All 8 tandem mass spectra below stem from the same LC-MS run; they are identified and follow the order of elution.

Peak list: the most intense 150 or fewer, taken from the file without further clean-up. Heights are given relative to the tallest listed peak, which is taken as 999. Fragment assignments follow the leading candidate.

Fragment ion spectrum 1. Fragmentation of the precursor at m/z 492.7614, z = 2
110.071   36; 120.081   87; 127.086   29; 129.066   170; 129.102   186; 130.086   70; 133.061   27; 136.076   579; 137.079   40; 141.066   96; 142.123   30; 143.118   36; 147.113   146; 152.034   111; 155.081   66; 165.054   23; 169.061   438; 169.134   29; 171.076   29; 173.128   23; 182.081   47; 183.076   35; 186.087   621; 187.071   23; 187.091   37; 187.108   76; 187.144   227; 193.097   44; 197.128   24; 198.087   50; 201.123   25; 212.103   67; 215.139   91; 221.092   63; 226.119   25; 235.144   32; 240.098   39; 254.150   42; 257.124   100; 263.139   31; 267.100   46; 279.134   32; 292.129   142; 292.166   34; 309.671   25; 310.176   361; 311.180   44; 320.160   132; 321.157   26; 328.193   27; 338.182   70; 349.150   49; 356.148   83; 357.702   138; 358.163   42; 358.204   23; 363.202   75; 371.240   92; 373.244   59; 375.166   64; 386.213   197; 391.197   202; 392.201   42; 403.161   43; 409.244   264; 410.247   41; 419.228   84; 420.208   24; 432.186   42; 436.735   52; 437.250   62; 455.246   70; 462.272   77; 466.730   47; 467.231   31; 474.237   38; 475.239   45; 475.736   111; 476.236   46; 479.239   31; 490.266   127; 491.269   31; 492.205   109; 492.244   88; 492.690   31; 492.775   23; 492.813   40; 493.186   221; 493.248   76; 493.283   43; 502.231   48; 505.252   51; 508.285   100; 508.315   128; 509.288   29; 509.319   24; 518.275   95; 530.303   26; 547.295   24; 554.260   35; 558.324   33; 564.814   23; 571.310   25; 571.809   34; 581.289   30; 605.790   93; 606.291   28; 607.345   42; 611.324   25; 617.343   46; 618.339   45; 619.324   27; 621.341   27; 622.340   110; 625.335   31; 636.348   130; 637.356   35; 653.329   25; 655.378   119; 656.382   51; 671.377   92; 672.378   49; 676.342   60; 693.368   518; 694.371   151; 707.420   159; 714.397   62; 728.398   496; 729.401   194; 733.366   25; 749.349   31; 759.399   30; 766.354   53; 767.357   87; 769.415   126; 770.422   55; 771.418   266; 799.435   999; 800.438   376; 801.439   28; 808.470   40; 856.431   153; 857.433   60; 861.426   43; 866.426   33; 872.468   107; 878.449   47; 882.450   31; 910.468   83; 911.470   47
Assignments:
m/z 147.113: y1 +K
m/z 310.176: y2 +Y
m/z 409.244: y3 +V
m/z 508.315: y4 +V
m/z 671.377: y5 +Y
m/z 728.398: y6 +G
m/z 799.435: y7 +A
m/z 186.087: b2 +GQ
m/z 257.124: b3 +A
m/z 129.102: y1-H2O
m/z 130.086: y1-NH3
m/z 292.166: y2-H2O
m/z 910.468: y8-NH3
m/z 169.061: b2-NH3
m/z 240.098: b3-NH3
m/z 320.160: internal-GYV
m/z 391.197: internal-AGYV
m/z 419.228: internal-GYVV
m/z 136.076: imm(Y)
m/z 137.079: imm(Y) iso1
m/z 187.091: b2 iso1
m/z 311.180: y2 iso1
m/z 392.201: internal-AGYV iso1
m/z 410.247: y3 iso1
m/z 509.319: y4 iso1
m/z 672.378: y5 iso1
m/z 729.401: y6 iso1
m/z 800.438: y7 iso1
m/z 801.439: y7 iso2
m/z 911.470: y8-NH3 iso1
Interpretation: GQAGYVVYK
P(correct): 0.99
Close rivals: none
Species: Homo sapiens
Probably co-isolated: GAYGQAVRY, 2+, precursor 492.75. Ions: b2 129.066, y1 182.081, b3 292.129, y2 338.182, b4 349.150, y3 437.250, y4 508.285, y5 636.348, y6 693.368, y7 856.431

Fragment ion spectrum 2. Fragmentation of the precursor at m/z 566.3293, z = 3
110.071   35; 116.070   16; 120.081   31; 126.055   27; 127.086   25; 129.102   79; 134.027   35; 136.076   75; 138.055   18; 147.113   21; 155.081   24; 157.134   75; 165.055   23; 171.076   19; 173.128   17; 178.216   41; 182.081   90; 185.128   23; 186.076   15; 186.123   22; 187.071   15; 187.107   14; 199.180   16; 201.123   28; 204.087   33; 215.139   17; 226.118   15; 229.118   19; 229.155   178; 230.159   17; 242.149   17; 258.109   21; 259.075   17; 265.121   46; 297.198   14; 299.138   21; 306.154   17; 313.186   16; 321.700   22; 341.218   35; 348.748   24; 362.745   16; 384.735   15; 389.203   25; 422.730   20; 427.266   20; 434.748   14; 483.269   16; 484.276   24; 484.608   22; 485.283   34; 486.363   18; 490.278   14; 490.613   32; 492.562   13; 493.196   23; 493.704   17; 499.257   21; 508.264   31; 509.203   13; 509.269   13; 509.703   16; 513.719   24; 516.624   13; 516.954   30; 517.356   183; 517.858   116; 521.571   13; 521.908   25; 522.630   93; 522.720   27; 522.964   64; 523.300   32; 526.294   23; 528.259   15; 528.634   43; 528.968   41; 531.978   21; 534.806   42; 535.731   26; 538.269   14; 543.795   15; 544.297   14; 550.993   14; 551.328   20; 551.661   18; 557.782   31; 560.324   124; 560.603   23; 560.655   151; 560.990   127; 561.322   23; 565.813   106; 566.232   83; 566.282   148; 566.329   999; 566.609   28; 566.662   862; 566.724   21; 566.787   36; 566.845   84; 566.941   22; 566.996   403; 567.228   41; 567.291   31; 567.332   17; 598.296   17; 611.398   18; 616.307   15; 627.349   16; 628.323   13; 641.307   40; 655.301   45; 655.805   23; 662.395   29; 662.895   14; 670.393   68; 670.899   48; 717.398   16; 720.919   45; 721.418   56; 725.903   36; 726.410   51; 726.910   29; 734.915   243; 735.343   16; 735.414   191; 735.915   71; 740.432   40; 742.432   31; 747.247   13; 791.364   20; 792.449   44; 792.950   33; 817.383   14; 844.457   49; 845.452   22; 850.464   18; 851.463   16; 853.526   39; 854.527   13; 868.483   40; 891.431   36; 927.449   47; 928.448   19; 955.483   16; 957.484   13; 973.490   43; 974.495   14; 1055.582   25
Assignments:
m/z 229.155: y2 +PL
m/z 321.700: y5^2+ +RKE
m/z 844.457: y7 +SD
m/z 422.730: y7^2+
m/z 973.490: y8 +E
m/z 543.795: y9^2+ +L
m/z 742.432: y12^2+ +RKI
m/z 611.398: b5
m/z 362.745: b6^2+ +L
m/z 853.526: b7 +E
m/z 427.266: b7^2+
m/z 1055.582: b9 +SD
m/z 670.393: b11^2+ +RK
m/z 734.915: b12^2+ +E
m/z 313.186: y5-NH3^2+
m/z 955.483: y8-H2O
m/z 297.198: b5-H2O^2+
m/z 725.903: b12-H2O^2+
m/z 186.123: a2
m/z 560.324: parent-H2O^3+
m/z 560.655: parent-NH3^3+
m/z 566.329: parent^3+
m/z 230.159: y2 iso1
m/z 544.297: y9^2+ iso1
m/z 560.990: parent-NH3^3+ iso1
m/z 561.322: parent-NH3^3+ iso2
m/z 566.662: parent^3+ iso1
m/z 670.899: b11^2+ iso1
m/z 726.410: b12-H2O^2+ iso1
m/z 726.910: b12-H2O^2+ iso2
m/z 735.414: b12^2+ iso1
m/z 735.915: b12^2+ iso2
m/z 854.527: b7 iso1
m/z 974.495: y8 iso1
Interpretation: NVRKILESDRKEPL
P(correct): 0.99
Close rivals: none
Species: Homo sapiens

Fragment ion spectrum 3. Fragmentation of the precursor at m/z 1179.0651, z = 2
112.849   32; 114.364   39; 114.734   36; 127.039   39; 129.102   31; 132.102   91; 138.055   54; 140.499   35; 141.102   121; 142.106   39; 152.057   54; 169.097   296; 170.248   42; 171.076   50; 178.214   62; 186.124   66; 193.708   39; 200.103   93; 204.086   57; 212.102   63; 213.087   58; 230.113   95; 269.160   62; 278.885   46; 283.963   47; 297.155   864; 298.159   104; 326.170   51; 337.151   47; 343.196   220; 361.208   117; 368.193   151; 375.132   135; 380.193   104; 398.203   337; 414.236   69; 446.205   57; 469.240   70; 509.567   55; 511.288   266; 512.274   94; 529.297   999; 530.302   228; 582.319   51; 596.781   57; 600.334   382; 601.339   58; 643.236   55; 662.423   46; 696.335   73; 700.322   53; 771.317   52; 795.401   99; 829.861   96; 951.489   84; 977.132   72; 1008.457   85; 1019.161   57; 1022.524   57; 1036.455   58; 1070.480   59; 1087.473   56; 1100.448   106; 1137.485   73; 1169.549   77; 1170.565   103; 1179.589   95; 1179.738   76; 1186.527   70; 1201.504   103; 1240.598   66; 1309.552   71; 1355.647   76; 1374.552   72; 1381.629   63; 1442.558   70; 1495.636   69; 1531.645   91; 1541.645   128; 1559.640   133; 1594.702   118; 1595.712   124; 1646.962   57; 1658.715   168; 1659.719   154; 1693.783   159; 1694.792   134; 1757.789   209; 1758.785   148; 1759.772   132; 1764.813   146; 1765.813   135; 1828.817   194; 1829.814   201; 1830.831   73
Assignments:
m/z 132.102: y1 +L
m/z 361.208: y3 +QT
m/z 529.297: y5 +PA
m/z 600.334: y6 +A
m/z 375.132: b3 +MEN
m/z 1100.448: b10
m/z 1201.504: b11 +T
m/z 1559.640: b15
m/z 1658.715: b16 +V
m/z 829.861: b16^2+
m/z 1757.789: b17 +V
m/z 1828.817: b18 +A
m/z 343.196: y3-H2O
m/z 414.236: y4-H2O
m/z 511.288: y5-H2O
m/z 512.274: y5-NH3
m/z 582.319: y6-H2O
m/z 643.236: b6-NH3
m/z 1036.455: b10-CH4SO
m/z 1309.552: b13-CH4SO
m/z 1442.558: b14-H2O
m/z 1495.636: b15-CH4SO
m/z 1541.645: b15-H2O
m/z 771.317: b15-H2O^2+
m/z 1693.783: b17-CH4SO
m/z 1764.813: b18-CH4SO
m/z 1531.645: a15
m/z 141.102: internal-AP-CO
m/z 169.097: internal-AP
m/z 200.103: internal-AQ
m/z 212.102: internal-QT-H2O
m/z 230.113: internal-QT
m/z 297.155: internal-PAQ
m/z 368.193: internal-APAQ
m/z 398.203: internal-PAQT
m/z 298.159: internal-PAQ iso1
m/z 530.302: y5 iso1
m/z 601.339: y6 iso1
m/z 1659.719: b16 iso1
m/z 1694.792: b17-CH4SO iso1
m/z 1758.785: b17 iso1
m/z 1765.813: b18-CH4SO iso1
m/z 1829.814: b18 iso1
m/z 1830.831: b18 iso2
Interpretation: MENVDAM(ox)GVHTGDSVVVAPAQTL
P(correct): 0.90
Close rivals: none
Species: Homo sapiens

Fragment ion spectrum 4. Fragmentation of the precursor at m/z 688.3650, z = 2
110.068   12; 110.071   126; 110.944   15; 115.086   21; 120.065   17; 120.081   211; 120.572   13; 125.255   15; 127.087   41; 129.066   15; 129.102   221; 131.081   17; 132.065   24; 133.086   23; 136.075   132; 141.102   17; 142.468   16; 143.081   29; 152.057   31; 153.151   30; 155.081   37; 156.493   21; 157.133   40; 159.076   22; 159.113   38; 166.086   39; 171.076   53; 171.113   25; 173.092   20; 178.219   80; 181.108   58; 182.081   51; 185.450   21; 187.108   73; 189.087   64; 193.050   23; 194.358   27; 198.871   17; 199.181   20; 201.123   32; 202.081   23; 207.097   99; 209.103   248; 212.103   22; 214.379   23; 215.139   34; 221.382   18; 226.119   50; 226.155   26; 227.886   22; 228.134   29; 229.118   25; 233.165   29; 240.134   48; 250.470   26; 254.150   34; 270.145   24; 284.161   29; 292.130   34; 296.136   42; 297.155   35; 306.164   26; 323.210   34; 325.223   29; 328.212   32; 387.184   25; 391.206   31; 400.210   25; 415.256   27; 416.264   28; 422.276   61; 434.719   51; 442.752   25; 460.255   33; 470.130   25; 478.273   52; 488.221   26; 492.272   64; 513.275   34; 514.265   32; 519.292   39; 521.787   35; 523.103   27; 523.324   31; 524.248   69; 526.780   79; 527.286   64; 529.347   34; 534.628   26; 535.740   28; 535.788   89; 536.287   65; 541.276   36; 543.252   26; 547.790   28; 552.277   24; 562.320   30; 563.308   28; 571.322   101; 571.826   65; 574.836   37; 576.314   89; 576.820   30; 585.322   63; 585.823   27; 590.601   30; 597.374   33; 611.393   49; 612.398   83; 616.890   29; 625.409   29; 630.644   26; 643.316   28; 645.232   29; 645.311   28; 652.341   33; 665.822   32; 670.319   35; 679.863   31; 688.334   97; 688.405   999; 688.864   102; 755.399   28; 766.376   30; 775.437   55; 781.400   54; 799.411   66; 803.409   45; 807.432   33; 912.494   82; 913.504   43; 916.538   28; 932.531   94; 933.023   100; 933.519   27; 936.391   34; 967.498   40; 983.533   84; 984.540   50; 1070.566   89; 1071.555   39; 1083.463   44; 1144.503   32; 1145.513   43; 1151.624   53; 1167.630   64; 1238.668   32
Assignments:
m/z 120.065: y1 +T
m/z 207.097: y2 +S
m/z 306.164: y3 +V
m/z 1167.630: y11
m/z 1238.668: y12 +A
m/z 209.103: b2 +HA
m/z 296.136: b3 +S
m/z 524.248: b5 +LD
m/z 652.341: b6 +K
m/z 799.411: b7 +F
m/z 400.210: b7^2+
m/z 912.494: b8 +L
m/z 983.533: b9 +A
m/z 492.272: b9^2+
m/z 1070.566: b10 +S
m/z 535.788: b10^2+
m/z 585.322: b11^2+ +V
m/z 189.087: y2-H2O
m/z 391.206: b4-H2O
m/z 781.400: b7-H2O
m/z 526.780: b10-H2O^2+
m/z 1151.624: b11-H2O
m/z 576.314: b11-H2O^2+
m/z 181.108: a2
m/z 110.071: imm(H)
m/z 120.081: imm(F)
m/z 527.286: b10-H2O^2+ iso1
m/z 536.287: b10^2+ iso1
m/z 576.820: b11-H2O^2+ iso1
m/z 585.823: b11^2+ iso1
m/z 913.504: b8 iso1
m/z 984.540: b9 iso1
Interpretation: HASLDKFLASVST
P(correct): 0.99
Close rivals: none
Species: Homo sapiens

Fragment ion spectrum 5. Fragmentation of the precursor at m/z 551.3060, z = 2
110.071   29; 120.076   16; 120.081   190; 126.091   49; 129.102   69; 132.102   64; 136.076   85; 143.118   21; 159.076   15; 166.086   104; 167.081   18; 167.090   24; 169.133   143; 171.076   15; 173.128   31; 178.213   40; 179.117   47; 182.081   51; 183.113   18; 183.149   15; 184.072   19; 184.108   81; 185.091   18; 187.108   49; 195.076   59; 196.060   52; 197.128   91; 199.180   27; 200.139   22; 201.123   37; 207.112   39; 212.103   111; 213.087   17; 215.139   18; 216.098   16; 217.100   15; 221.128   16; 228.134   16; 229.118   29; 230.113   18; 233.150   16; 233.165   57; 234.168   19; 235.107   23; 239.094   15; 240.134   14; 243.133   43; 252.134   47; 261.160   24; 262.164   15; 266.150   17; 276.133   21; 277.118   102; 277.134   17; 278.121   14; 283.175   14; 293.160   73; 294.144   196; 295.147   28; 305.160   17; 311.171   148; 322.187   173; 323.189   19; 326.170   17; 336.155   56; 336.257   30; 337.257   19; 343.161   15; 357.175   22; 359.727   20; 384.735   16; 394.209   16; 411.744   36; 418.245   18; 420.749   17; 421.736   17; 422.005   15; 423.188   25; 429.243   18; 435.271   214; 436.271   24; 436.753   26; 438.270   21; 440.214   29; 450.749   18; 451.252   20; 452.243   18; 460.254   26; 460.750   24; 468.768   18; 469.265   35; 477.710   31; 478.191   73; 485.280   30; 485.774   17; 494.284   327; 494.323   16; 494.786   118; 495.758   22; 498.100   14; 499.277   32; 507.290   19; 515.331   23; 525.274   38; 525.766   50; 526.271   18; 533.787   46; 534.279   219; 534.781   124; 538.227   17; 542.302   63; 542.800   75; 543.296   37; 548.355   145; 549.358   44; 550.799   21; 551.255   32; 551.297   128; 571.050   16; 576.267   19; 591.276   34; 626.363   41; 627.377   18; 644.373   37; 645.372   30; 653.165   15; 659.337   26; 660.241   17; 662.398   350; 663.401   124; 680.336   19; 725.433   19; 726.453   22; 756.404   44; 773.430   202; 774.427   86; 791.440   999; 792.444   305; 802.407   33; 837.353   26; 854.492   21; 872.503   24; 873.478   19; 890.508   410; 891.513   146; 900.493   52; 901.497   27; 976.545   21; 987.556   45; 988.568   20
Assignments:
m/z 166.086: y1 +F
m/z 322.187: y2 +R
m/z 435.271: y3 +I
m/z 548.355: y4 +I
m/z 662.398: y5 +N
m/z 791.440: y6 +E
m/z 890.508: y7 +V
m/z 987.556: y8 +P
m/z 494.284: y8^2+
m/z 212.103: b2 +NP
m/z 311.171: b3 +V
m/z 440.214: b4 +E
m/z 468.768: b8^2+
m/z 305.160: y2-NH3
m/z 418.245: y3-NH3
m/z 773.430: y6-H2O
m/z 872.503: y7-H2O
m/z 873.478: y7-NH3
m/z 436.753: y7-H2O^2+
m/z 485.280: y8-H2O^2+
m/z 485.774: y8-NH3^2+
m/z 195.076: b2-NH3
m/z 293.160: b3-H2O
m/z 294.144: b3-NH3
m/z 423.188: b4-NH3
m/z 460.254: b8-NH3^2+
m/z 184.108: a2
m/z 283.175: a3
m/z 542.302: parent-H2O^2+
m/z 169.133: internal-PV-CO
m/z 197.128: internal-PV
m/z 200.139: internal-NI-CO
m/z 201.123: internal-VE-CO
m/z 228.134: internal-NI
m/z 229.118: internal-VE
m/z 326.170: internal-PVE
m/z 343.161: internal-VEN
m/z 357.175: internal-ENI
m/z 120.081: imm(F)
m/z 167.090: y1 iso1
m/z 295.147: b3-NH3 iso1
m/z 323.189: y2 iso1
m/z 436.271: y3 iso1
m/z 494.786: y8^2+ iso1
m/z 542.800: parent-H2O^2+ iso1
m/z 549.358: y4 iso1
m/z 663.401: y5 iso1
m/z 774.427: y6-H2O iso1
m/z 792.444: y6 iso1
m/z 891.513: y7 iso1
m/z 988.568: y8 iso1
Interpretation: NPVENIIRF
P(correct): 0.99
Close rivals: none
Species: Homo sapiens

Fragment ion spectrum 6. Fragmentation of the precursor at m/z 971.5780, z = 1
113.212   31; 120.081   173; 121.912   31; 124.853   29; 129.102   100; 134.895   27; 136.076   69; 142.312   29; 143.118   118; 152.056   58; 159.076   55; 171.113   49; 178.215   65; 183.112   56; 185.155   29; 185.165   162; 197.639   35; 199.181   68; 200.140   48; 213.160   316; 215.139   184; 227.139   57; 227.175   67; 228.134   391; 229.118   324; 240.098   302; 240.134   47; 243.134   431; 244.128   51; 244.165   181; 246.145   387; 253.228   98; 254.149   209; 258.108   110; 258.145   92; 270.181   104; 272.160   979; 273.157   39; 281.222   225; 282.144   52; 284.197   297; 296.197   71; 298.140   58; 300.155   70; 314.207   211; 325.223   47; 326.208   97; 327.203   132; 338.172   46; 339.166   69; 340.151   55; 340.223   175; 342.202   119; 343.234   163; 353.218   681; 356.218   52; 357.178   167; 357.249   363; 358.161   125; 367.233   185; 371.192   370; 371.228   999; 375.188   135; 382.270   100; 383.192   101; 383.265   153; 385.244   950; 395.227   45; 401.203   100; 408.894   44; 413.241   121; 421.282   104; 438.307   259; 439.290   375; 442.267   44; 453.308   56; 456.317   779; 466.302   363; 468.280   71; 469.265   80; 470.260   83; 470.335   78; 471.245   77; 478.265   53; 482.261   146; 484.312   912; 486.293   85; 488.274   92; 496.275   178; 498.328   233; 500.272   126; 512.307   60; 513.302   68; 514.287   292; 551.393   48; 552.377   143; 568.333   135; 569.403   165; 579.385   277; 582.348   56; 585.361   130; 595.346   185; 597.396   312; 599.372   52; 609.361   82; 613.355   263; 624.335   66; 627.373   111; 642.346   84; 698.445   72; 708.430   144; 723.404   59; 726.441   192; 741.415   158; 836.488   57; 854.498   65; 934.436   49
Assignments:
m/z 246.145: y2 +QV
m/z 375.188: y3 +E
m/z 488.274: y4 +L
m/z 213.160: b2 +VL
m/z 314.207: b3 +T
m/z 371.228: b4 +G
m/z 484.312: b5 +I
m/z 597.396: b6 +L
m/z 726.441: b7 +E
m/z 854.498: b8 +Q
m/z 228.134: y2-H2O
m/z 357.178: y3-H2O
m/z 470.260: y4-H2O
m/z 471.245: y4-NH3
m/z 741.415: y7-H2O
m/z 353.218: b4-H2O
m/z 466.302: b5-H2O
m/z 579.385: b6-H2O
m/z 708.430: b7-H2O
m/z 836.488: b8-H2O
m/z 185.165: a2
m/z 343.234: a4
m/z 456.317: a5
m/z 569.403: a6
m/z 698.445: a7
m/z 254.149: internal-LTG-H2O
m/z 272.160: internal-LTG
m/z 284.197: internal-GIL
m/z 356.218: internal-ILE
m/z 371.192: internal-LEQ
m/z 385.244: internal-LTGI
m/z 413.241: internal-GILE
Interpretation: VLTGILEQV
P(correct): 0.99
Close rivals: none
Species: Homo sapiens

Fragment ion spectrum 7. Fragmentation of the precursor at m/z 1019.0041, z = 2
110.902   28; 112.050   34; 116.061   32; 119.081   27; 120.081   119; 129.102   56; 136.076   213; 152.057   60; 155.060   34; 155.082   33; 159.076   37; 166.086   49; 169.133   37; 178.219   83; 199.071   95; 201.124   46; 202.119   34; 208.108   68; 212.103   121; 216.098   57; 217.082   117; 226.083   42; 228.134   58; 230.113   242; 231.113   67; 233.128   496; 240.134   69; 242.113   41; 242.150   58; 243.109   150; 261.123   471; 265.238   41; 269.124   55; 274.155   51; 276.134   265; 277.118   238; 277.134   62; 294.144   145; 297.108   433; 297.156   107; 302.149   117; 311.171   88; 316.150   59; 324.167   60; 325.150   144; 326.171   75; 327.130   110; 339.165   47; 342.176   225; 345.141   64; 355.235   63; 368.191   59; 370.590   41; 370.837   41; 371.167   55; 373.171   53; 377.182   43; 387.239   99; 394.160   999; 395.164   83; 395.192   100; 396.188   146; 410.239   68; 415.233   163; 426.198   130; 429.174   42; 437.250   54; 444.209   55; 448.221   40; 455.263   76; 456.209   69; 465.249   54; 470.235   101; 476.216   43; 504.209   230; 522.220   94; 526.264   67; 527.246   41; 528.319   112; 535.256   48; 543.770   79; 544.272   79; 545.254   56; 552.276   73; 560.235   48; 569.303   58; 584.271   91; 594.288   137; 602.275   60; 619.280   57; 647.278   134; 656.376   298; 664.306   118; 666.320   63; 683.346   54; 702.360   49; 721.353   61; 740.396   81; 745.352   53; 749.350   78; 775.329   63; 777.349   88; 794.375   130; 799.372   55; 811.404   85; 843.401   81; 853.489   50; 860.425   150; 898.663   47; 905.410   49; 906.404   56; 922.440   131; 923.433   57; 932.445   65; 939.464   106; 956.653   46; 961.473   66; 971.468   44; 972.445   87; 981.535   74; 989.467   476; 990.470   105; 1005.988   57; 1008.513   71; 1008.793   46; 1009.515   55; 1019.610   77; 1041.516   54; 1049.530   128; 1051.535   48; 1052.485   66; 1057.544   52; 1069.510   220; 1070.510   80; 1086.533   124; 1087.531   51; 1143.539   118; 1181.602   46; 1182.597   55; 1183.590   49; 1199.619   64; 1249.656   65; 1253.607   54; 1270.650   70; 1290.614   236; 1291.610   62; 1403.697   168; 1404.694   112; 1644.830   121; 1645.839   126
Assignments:
m/z 166.086: y1 +F
m/z 294.144: y2 +Q
m/z 395.192: y3 +T
m/z 243.109: b2 +QN
m/z 342.176: b3 +V
m/z 455.263: b4 +L
m/z 569.303: b5 +N
m/z 683.346: b6 +N
m/z 811.404: b7 +Q
m/z 939.464: b8 +Q
m/z 1086.533: b9 +F
m/z 1199.619: b10 +L
m/z 1270.650: b11 +A
m/z 276.134: y2-H2O
m/z 277.118: y2-NH3
m/z 377.182: y3-H2O
m/z 749.350: y7-H2O
m/z 226.083: b2-NH3
m/z 324.167: b3-H2O
m/z 325.150: b3-NH3
m/z 437.250: b4-H2O
m/z 552.276: b5-NH3
m/z 666.320: b6-NH3
m/z 794.375: b7-NH3
m/z 922.440: b8-NH3
m/z 1069.510: b9-NH3
m/z 1181.602: b10-H2O
m/z 1182.597: b10-NH3
m/z 212.103: internal-AGT-H2O
m/z 230.113: internal-AGT
m/z 242.150: internal-LAG
m/z 316.150: internal-TVD
m/z 327.130: internal-DTQ-H2O
m/z 345.141: internal-DTQ
m/z 371.167: internal-NQQ
m/z 373.171: internal-GTVD
m/z 444.209: internal-VDTQ
m/z 470.235: internal-LNNQ
m/z 120.081: imm(F)
m/z 277.134: y2-H2O iso1
m/z 1070.510: b9-NH3 iso1
m/z 1087.531: b9 iso1
m/z 1183.590: b10-NH3 iso1
Interpretation: QNVLNNQQFLAGTVDTQF
P(correct): 0.99
Close rivals: none
Species: Homo sapiens

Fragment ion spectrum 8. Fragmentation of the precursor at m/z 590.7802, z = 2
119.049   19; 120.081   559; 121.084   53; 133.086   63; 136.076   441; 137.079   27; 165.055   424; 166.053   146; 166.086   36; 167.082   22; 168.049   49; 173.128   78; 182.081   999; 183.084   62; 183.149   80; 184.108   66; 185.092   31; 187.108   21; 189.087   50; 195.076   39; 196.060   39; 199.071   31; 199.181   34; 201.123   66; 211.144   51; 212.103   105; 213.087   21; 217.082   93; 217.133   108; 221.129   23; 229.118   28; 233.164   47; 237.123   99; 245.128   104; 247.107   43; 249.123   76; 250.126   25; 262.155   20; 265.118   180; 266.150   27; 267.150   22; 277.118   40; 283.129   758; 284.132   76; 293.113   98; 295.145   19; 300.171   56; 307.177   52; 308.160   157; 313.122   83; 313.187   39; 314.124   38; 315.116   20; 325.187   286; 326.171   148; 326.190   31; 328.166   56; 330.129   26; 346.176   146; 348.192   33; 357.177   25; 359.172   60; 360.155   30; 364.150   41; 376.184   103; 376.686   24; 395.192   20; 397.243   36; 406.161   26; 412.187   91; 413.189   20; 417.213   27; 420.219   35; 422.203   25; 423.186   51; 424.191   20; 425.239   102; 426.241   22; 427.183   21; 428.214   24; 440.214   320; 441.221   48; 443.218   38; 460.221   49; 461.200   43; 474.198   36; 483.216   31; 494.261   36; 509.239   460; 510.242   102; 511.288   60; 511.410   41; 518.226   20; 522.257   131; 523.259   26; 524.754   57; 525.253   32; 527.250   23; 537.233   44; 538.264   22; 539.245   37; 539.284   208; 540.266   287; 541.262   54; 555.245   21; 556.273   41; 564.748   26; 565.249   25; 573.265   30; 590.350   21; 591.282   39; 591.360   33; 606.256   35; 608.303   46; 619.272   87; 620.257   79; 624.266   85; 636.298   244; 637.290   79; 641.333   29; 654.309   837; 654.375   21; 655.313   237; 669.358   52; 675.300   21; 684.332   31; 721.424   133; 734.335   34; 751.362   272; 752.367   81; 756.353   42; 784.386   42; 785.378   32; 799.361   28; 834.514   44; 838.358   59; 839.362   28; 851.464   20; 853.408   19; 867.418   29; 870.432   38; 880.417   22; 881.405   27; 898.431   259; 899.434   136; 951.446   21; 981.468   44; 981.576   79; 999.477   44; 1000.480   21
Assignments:
m/z 182.081: y1 +Y
m/z 283.129: y2 +T
m/z 527.250: y4 +PF
m/z 212.103: b2 +NP
m/z 325.187: b3 +I
m/z 440.214: b4 +D
m/z 539.284: b5 +V
m/z 654.309: b6 +D
m/z 751.362: b7 +P
m/z 898.431: b8 +F
m/z 999.477: b9 +T
m/z 265.118: y2-H2O
m/z 412.187: y3-H2O
m/z 509.239: y4-H2O
m/z 624.266: y5-H2O
m/z 838.358: y7-H2O
m/z 951.446: y8-H2O
m/z 195.076: b2-NH3
m/z 307.177: b3-H2O
m/z 308.160: b3-NH3
m/z 422.203: b4-H2O
m/z 423.186: b4-NH3
m/z 522.257: b5-NH3
m/z 636.298: b6-H2O
m/z 734.335: b7-NH3
m/z 880.417: b8-H2O
m/z 881.405: b8-NH3
m/z 981.468: b9-H2O
m/z 184.108: a2
m/z 511.288: a5
m/z 870.432: a8
m/z 183.149: internal-PI-CO
m/z 185.092: internal-DP-CO
m/z 201.123: internal-ID-CO
m/z 211.144: internal-PI
m/z 213.087: internal-DP
m/z 217.133: internal-PF-CO
m/z 221.129: internal-FT-CO
m/z 229.118: internal-ID
m/z 245.128: internal-PF
m/z 249.123: internal-FT
m/z 326.171: internal-PID
m/z 328.166: internal-PFT-H2O
m/z 330.129: internal-DVD
m/z 346.176: internal-PFT
m/z 360.155: internal-DPF
m/z 425.239: internal-PIDV
m/z 427.183: internal-DVDP
m/z 461.200: internal-DPFT
m/z 540.266: internal-PIDVD
m/z 120.081: imm(F)
m/z 136.076: imm(Y)
m/z 121.084: imm(F) iso1
m/z 137.079: imm(Y) iso1
m/z 183.084: y1 iso1
m/z 250.126: internal-FT iso1
m/z 284.132: y2 iso1
m/z 326.190: b3 iso1
m/z 413.189: y3-H2O iso1
m/z 424.191: b4-NH3 iso1
m/z 426.241: internal-PIDV iso1
m/z 441.221: b4 iso1
m/z 510.242: y4-H2O iso1
m/z 523.259: b5-NH3 iso1
m/z 655.313: b6 iso1
m/z 752.367: b7 iso1
m/z 839.362: y7-H2O iso1
m/z 899.434: b8 iso1
m/z 1000.480: b9 iso1
Interpretation: NPIDVDPFTY
P(correct): 0.99
Close rivals: none
Species: Homo sapiens

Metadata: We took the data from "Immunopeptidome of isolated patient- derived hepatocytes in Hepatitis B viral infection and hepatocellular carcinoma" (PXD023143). Sample from Homo sapiens. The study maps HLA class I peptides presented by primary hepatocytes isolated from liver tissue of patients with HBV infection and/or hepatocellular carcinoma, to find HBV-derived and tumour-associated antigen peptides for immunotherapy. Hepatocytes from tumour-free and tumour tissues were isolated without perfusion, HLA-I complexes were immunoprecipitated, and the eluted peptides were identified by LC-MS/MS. Conditions of this sample: extract: HLA-I bound peptides (immunoprecipitation). The samples were not digested with a protease. The spectra come from Orbitrap Fusion Lumos, and fragmentation was by HCD.